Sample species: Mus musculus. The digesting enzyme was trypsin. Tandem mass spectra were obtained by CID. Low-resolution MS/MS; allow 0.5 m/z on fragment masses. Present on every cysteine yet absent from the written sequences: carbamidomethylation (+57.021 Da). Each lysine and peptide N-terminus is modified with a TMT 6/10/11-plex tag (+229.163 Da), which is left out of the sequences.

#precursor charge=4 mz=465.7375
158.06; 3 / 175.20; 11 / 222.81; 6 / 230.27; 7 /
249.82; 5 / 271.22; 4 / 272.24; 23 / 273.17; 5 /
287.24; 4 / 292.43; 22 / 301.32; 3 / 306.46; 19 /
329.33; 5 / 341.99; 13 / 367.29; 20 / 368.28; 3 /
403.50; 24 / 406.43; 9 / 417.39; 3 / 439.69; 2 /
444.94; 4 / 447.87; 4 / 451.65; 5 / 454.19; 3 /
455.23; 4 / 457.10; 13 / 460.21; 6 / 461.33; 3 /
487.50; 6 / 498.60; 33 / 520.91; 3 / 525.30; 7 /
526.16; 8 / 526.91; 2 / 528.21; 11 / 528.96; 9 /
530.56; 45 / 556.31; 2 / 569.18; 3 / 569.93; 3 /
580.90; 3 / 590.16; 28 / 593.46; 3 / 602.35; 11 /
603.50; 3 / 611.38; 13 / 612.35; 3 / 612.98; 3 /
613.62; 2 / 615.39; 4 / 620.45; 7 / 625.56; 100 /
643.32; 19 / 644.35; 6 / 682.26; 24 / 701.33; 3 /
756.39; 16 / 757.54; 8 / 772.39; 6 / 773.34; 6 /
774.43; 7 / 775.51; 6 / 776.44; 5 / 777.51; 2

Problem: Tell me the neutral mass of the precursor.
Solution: Result 1858.921 Da; calc: (m/z − 1.00728) × 4.

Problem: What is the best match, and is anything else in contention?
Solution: HMLAEEDFTREPR, near certain

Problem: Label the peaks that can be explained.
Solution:
mz,ion
625.56,y10++
530.56,b11+++
498.60,y12+++
590.16,y9++
403.50,y6++
682.26,y11++ or b4
272.24,y2
367.29,b1
306.46,b3++
643.32,b9-H2O++
341.99,b4++
611.38,b3
528.21,b7++
175.20,y1
406.43,b5++
525.30,y8++
368.28,b1 13C
612.35,b3 13C

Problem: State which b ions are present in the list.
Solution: b1, b3, b4, b5, b7 and b11.